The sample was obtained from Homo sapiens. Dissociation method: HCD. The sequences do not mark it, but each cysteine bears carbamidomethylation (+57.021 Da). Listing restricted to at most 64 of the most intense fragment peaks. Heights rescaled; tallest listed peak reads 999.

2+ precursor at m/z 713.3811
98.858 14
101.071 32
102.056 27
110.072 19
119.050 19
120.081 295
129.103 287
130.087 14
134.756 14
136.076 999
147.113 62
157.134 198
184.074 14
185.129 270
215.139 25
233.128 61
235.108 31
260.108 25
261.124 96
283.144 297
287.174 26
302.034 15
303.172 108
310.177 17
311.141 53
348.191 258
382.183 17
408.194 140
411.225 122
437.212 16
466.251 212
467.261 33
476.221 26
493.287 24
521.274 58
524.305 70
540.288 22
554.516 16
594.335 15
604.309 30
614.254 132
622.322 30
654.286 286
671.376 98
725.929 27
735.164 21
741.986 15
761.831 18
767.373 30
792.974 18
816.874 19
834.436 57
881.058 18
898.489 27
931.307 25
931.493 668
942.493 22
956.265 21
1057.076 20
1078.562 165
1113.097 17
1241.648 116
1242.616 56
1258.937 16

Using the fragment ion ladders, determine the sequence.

The precursor ion at m/z 713.3811 carries charge 2+, so its neutral mass is 1424.748 Da.

y ions read from the C-terminal end; the starting point is water plus a proton (19.018):
y1 147.113: +128.095 = K
y2 310.177: +163.064 = Y
y3 411.225: +101.048 = T
y4 524.305: +113.080 = L/I
y5 671.376: +147.071 = F
y6 834.436: +163.060 = Y
y7 931.493: +97.057 = P
y8 1078.562: +147.069 = F
Going from the last y ion to the whole peptide (MH+): 347.19 = an unresolved gap

Reading from the N-terminal end, the b series starts at a proton (1.007):
b2 185.129: +184.122 = a gap that could be A + L/I
b3 348.191: +163.062 = Y

Sequence with mass gaps: [gap 184.122]YFPYFLTYK. Any L could be I.

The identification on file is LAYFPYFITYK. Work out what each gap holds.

LA accounts for the 184.122 gap (calc. 184.121).
Whole peptide: calculated 1424.738 Da, measured 1424.748.

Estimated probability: 99%
Marked peaks:
120.08: Imm-F
129.10: y1-H2O
130.09: y1-NH3
136.08: Imm-Y
147.11: y1
157.13: a2
185.13: b2
215.14: internal-IT
233.13: internal-PY-CO
235.11: internal-AY
261.12: internal-PY
283.14: internal-YF-CO
310.18: y2
311.14: internal-YF
348.19: b3
408.19: internal-YFP
411.23: y3
466.25: y7++
521.27: internal-PYFI
524.31: y4
622.32: internal-PYFIT
671.38: y5
834.44: y6
931.49: y7
1078.56: y8